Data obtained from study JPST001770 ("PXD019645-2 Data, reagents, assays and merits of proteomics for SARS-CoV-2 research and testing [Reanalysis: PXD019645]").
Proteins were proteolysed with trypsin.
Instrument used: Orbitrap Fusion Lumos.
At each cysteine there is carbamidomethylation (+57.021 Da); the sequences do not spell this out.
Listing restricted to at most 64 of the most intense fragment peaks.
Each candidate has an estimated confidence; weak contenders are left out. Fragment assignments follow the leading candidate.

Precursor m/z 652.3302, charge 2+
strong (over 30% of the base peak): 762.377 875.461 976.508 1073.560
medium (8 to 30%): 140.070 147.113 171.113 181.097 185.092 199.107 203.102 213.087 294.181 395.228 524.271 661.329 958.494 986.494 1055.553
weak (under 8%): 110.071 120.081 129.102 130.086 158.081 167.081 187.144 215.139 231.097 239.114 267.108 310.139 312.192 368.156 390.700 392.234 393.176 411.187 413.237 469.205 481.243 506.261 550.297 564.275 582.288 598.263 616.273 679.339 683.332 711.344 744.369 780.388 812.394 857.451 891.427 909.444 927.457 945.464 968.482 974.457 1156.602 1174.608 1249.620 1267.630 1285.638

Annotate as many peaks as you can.
110.07	immonium H
120.08	immonium F
129.10	y1-H2O
130.09	y1-NH3
147.11	y1
171.11	internal-TP-CO
181.10	internal-TP-H2O
187.14	internal-TL-CO
199.11	internal-TP
203.10	a2
213.09	b2-H2O
215.14	internal-TL
231.10	b2
239.11	internal-TH
267.11	internal-HE
294.18	y2
310.14	b3-H2O
312.19	internal-PTL
368.16	internal-THE
390.70	b7++
395.23	y3
411.19	b4-H2O
413.24	internal-TPTL
469.21	internal-THET
481.24	internal-LTHE
506.26	y4-H2O
524.27	y4
550.30	internal-PTLTH
661.33	y5
679.34	internal-PTLTHE
744.37	y6-H2O
762.38	y6
780.39	b7
857.45	y7-H2O
875.46	y7
891.43	b8-H2O
958.49	y8-H2O
976.51	y8
1055.55	y9-H2O
1073.56	y9
1156.60	y10-H2O
1174.61	y10

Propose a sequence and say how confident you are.
ETPTLTHETFK
Confidence: confident, 99%

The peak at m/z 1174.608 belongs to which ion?
m/z: 1174.608 | Ion: y10 | Description: the last 10 residues (TPTLTHETFK), charge 1+

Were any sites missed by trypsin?
None.

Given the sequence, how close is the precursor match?
The m/z calculates to 652.3301, so the error is +0.2 ppm.

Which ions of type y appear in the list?
y1, y2, y3, y4, y5, y6, y7, y8, y9 and y10.